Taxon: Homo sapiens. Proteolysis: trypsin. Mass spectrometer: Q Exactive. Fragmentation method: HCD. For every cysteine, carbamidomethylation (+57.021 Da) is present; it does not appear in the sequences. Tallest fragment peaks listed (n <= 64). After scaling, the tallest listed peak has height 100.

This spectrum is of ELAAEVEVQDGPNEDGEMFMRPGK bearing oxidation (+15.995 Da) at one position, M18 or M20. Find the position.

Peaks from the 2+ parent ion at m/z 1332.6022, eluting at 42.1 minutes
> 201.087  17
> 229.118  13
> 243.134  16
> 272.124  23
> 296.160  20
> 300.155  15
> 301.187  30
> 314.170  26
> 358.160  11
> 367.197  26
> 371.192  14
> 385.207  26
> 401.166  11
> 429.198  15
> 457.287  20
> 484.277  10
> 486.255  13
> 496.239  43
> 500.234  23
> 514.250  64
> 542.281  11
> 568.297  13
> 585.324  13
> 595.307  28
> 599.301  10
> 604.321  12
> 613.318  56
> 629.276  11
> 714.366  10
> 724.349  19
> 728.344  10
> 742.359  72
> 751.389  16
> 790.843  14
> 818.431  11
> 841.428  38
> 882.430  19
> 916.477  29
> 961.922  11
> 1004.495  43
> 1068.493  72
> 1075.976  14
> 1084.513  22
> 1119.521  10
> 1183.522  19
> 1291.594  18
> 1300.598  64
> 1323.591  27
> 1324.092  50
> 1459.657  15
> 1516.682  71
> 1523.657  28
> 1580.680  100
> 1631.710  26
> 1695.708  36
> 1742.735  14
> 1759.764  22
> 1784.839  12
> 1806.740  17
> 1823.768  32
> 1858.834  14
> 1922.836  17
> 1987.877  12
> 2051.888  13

It is on M20, making the peptide ELAAEVEVQDGPNEDGEMFM(+15.99)RPGK. ion(s): y5 at 604.321 and y6 at 751.389 | fits: M20 | does not fit: M18.

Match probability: 99%
Annotation:
201.09: int(AE)
229.12: int(EV)
243.13: b2
272.12: int(AAE)
296.16: b3-H2O
300.16: int(AEV)
301.19: y3
314.17: b3
358.16: int(EVE)
367.20: b4-H2O
371.19: int(AAEV)
385.21: b4
429.20: int(AEVE)
457.29: y4
486.26: a5
496.24: b5-H2O
514.25: b5
585.32: a6
595.31: b6-H2O
604.32: y5
613.32: b6
714.37: a7
724.35: b7-H2O
742.36: b7
751.39: y6
790.84: y14²⁺
818.43: y7-CH4SO
841.43: b8
882.43: y7
961.92: y17²⁺
1004.50: y9-CH4SO
1068.49: y9
1075.98: y19²⁺
1084.51: b10
1119.52: y10-CH4SO
1183.52: y10
1300.60: precursor-CH4SO²⁺
1323.59: precursor-H2O²⁺
1324.09: precursor-NH3²⁺
1459.66: y13-CH4SO
1516.68: y14-CH4SO
1523.66: y13
1580.68: y14
1631.71: y15-CH4SO
1695.71: y15
1759.76: y16-CH4SO
1806.74: y16-NH3
1823.77: y16
1858.83: y17-CH4SO
1922.84: y17
1987.88: y18-CH4SO
2051.89: y18